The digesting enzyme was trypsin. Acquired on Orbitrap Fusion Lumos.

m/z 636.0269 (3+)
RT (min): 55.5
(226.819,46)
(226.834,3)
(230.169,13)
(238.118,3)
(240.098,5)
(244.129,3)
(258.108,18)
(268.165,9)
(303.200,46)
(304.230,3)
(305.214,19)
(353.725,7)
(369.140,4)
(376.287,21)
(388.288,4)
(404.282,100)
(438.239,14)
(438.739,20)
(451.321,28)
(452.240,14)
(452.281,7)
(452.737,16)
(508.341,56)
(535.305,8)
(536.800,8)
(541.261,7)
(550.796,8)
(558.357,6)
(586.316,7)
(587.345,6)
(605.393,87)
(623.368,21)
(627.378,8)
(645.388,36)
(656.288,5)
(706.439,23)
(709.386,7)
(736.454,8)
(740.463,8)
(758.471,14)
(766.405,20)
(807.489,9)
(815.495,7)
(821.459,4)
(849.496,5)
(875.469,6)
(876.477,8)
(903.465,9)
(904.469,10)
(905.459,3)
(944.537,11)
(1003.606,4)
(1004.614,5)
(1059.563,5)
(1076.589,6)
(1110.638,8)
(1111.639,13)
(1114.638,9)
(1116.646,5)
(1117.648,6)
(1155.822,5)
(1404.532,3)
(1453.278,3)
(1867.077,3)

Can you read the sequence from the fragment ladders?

The precursor appears at m/z 636.0269 with charge 3+; its neutral mass is 1905.059 Da.

y ions, from the C-terminus, starting at water plus a proton (19.018):
y1 451.321: +432.303 = K(+304.21)
y2 508.341: +57.020 = G
y3 623.368: +115.027 = a mass that would fit D
y4 736.454: +113.086 = L/I
y5 807.489: +71.035 = A
y7 1003.606: +196.117 = tentatively P + V, order unknown
Step from the final y ion to the whole peptide (MH+): 902.46 = an unresolved gap

b ions read from the N-terminal end; the starting point is a proton (1.007):
b1 452.281: +451.274 = F with the terminal +304.21
b3 709.386: +257.105 = tentatively A + W, or E + Q, order unknown
b4 766.405: +57.019 = G
b5 903.465: +137.060 = H

Sequence with mass gaps: (tmtpro)-F<257.105>GH<196.117>AL<115.027>GK(tmtpro). Read L as L or I.

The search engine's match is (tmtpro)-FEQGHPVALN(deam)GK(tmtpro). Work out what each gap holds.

- EQ: calculated 257.101, observed 257.105
- PV: calculated 196.121, observed 196.117
- N(deam): calculated 115.027, observed 115.027
Peptide mass: 1905.061 Da (calculated).

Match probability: 99%
Identified fragments: 508.341 y2 | 451.321 y1 | 623.368 y3 | 766.405 b4 | 305.214 whole tag | 452.240 b5++ | 807.489 y5 | 268.165 internal PVA | 903.465 b5 | 736.454 y4 | 709.386 b3 | 452.281 b1 | 875.469 a5 | 1004.614 y7 13C | 1003.606 y7